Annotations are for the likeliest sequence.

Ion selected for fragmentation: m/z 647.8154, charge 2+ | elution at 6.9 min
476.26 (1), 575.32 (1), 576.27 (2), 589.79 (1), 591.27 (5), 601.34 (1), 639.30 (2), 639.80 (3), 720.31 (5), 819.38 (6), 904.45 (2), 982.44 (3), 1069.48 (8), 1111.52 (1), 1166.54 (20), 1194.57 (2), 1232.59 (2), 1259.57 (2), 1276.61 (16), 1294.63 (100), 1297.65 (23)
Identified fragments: 591.27 [y5] | 720.31 [y6] | 819.38 [y7] | 982.44 [y8] | 1069.48 [y9] | 1166.54 [y10] | 575.32 [b5] | 904.45 [b8] | 639.30 [prec-NH3²⁺] | 1294.63 [prec]
Plausible peptides:
- KPSYVEAESER [confident, 99%]
Calculated mass: 1293.6201 Da
Precursor error: -3.0 ppm
Matched intensity: 74%
Bond coverage: 7 of 10
From protein: Protein cordon-bleu (Cobl, Q5NBX1)
Protein positions: 1216-1226

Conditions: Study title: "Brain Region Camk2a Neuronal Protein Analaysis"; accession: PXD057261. organism=Mus musculus. Conditions of this sample: extract: BONCAT-labelled protein enrichment (DBCO beads). enzyme=trypsin. The instrument used was timsTOF Pro.